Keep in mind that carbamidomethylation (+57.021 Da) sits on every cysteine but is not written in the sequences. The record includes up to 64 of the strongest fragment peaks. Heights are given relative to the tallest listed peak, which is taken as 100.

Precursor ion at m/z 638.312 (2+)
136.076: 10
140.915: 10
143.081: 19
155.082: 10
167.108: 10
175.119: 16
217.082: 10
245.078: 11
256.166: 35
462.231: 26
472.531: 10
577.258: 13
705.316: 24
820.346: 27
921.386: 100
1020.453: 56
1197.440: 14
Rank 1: AAIVTDQDTGER (99%)
Mods: none | Chemical formula: C51H86N16O22 | Share of listed intensity explained: 81% | Bonds covered: 8 of 11 | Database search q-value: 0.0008 | Observed mass: 1274.609 Da | Peptide ends: one end was not made by the enzyme | Stretches of unproven order: T9-E11
Assignments: y8 921.39; y9 1020.45; b3 256.17; y7 820.35; y4 462.23; y6 705.32; b2 143.08; y1 175.12; y5 577.26; int TD 217.08

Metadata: The study asks how the CCCH zinc finger protein MD3 controls male gametocyte development in Plasmodium falciparum. Proximity labelling (BioID) of MD3 in gametocytes, followed by mass spectrometry of the biotinylated proteins, was used to map its interaction network. The sample: organism: Plasmodium falciparum. The sample was digested using trypsin. The spectra were recorded with HCD fragmentation.